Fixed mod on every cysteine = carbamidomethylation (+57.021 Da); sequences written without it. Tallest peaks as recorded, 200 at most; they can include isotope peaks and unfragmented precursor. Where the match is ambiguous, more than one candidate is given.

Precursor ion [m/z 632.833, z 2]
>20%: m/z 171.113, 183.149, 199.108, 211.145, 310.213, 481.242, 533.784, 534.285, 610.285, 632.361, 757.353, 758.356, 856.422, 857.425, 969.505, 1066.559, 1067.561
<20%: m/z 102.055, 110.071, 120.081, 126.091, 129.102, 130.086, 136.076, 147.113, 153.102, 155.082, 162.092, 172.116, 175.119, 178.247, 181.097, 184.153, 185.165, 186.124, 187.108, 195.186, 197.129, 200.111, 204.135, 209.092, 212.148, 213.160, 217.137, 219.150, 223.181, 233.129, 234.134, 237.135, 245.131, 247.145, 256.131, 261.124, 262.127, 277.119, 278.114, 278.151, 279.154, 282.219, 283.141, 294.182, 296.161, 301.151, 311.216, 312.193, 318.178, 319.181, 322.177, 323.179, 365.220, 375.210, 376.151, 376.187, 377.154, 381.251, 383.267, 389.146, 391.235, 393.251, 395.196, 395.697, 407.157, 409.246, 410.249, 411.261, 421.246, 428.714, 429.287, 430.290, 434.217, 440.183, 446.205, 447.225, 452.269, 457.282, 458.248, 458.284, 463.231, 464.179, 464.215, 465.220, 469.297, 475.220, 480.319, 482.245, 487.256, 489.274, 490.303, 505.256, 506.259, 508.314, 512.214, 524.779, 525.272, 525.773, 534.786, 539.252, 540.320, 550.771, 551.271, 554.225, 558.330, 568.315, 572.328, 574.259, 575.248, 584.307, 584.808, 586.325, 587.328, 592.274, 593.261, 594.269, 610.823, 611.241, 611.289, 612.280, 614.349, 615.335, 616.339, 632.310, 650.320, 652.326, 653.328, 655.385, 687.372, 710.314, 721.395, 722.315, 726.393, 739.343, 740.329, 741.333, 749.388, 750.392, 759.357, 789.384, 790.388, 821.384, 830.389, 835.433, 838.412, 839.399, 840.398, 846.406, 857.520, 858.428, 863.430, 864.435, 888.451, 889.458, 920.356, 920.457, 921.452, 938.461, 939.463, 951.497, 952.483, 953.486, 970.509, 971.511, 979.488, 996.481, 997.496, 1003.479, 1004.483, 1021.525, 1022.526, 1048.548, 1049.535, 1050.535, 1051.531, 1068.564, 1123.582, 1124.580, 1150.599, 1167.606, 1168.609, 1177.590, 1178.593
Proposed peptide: PTPLVFEYNGK
Assignment confidence: confident
Modified residues: none
Formula: C60H89N13O17
Calculated monoisotopic mass: 1263.6499 Da
Share of listed intensity explained: 79%
Bond coverage: 10 of 10
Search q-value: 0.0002
Measured neutral mass: 1263.651 Da
Order not shown by the fragments: none
Interpreted peaks: 102.055 (E immonium); 120.081 (F immonium); 129.102 (y1-H2O); 130.086 (y1-NH3); 136.076 (Y immonium); 147.113 (y1); 171.113 (a2); 172.116 (a2 M+1); 181.097 (b2-H2O); 183.149 (int PL-CO); 184.153 (int PL-CO M+1); 185.165 (int LV-CO); 186.124 (y2-H2O); 187.108 (y2-NH3); 199.108 (b2); 200.111 (b2 M+1); 204.135 (y2); 211.145 (int PL); 212.148 (int PL M+1); 213.160 (int LV); 219.150 (int VF-CO); 247.145 (int VF); 277.119 (int FE); 278.114 (int YN); 278.151 (b3-H2O); 279.154 (b3-H2O M+1); 294.182 (int TPL-H2O); 296.161 (b3); 301.151 (y3-NH3); 310.213 (int PLV); 311.216 (int PLV M+1); 312.193 (int TPL); 318.178 (y3); 319.181 (y3 M+1); 376.187 (int VFE); 381.251 (a4); 389.146 (int EYN-H2O); 391.235 (b4-H2O); 407.157 (int EYN); 409.246 (b4); 410.249 (b4 M+1); 411.261 (int TPLV); 428.714 (y7^2); 440.183 (int FEY); 457.282 (int PLVF); 458.284 (int PLVF M+1); 463.231 (y4-H2O); 464.179 (int EYNG); 464.215 (y4-NH3); 465.220 (y4-NH3 M+1); 480.319 (a5); 481.242 (y4); 482.245 (y4 M+1); 489.274 (int LVFE); 490.303 (b5-H2O); 508.314 (b5); 524.779 (y9-H2O^2); 525.272 (y9-NH3^2); 525.773 (y9-NH3^2 M+1); 533.784 (y9^2); 534.285 (y9^2 M+1); 534.786 (y9^2 M+2); 539.252 (int VFEY); 554.225 (int FEYN); 584.307 (y10^2); 584.808 (y10^2 M+1); 586.325 (int PLVFE); 587.328 (int PLVFE M+1); 592.274 (y5-H2O); 593.261 (y5-NH3); 594.269 (y5-NH3 M+1); 610.285 (y5); 611.289 (y5 M+1); 655.385 (b6); 739.343 (y6-H2O); 740.329 (y6-NH3); 741.333 (y6-NH3 M+1); 749.388 (int PLVFEY); 750.392 (int PLVFEY M+1); 757.353 (y6); 758.356 (y6 M+1); 759.357 (y6 M+2); 838.412 (y7-H2O); 839.399 (y7-NH3); 840.398 (y7-NH3 M+1); 856.422 (y7); 857.425 (y7 M+1); 858.428 (y7 M+2); 951.497 (y8-H2O); 952.483 (y8-NH3); 953.486 (y8-NH3 M+1); 969.505 (y8); 970.509 (y8 M+1); 971.511 (y8 M+2); 1048.548 (y9-H2O); 1049.535 (y9-NH3); 1050.535 (y9-NH3 M+1); 1051.531 (y9-NH3 M+2); 1066.559 (y9); 1067.561 (y9 M+1); 1068.564 (y9 M+2); 1167.606 (y10); 1168.609 (y10 M+1)

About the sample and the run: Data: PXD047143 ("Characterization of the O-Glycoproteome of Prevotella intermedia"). The sample was obtained from Prevotella intermedia ATCC 25611 = DSM 20706. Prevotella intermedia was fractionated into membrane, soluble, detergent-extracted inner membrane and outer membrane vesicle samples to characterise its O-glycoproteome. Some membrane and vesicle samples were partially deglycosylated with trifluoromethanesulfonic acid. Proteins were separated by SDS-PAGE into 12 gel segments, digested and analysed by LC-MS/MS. Digestion was done with trypsin. The experiment used Orbitrap Fusion Lumos as its mass spectrometer.